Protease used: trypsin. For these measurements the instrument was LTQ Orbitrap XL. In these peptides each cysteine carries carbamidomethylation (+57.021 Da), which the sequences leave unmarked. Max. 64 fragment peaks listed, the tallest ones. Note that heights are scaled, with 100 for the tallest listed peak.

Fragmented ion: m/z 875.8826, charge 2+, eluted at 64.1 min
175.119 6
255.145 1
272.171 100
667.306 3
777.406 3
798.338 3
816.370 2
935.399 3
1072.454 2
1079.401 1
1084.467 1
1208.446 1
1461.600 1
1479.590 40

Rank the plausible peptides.
SAIEHEMHHYEDPR (prob. 0.90)

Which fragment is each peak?
m/z 272.171: y(2)
m/z 1479.590: b(12)
m/z 175.119: y(1)
m/z 667.306: b(6)
m/z 798.338: b(7)
m/z 935.399: b(8)
m/z 1072.454: b(9)
m/z 816.370: y(6)
m/z 1084.467: y(8)
m/z 255.145: y(2)-NH3
m/z 1461.600: b(12)-H2O

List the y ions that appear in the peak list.
y1, y2, y6 and y8.

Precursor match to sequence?
Referenced to the computed m/z of 875.8837, the error is -1.3 ppm.

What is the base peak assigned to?
Identity of m/z 272.171: y(2) - the last 2 residues (PR), charge 1+.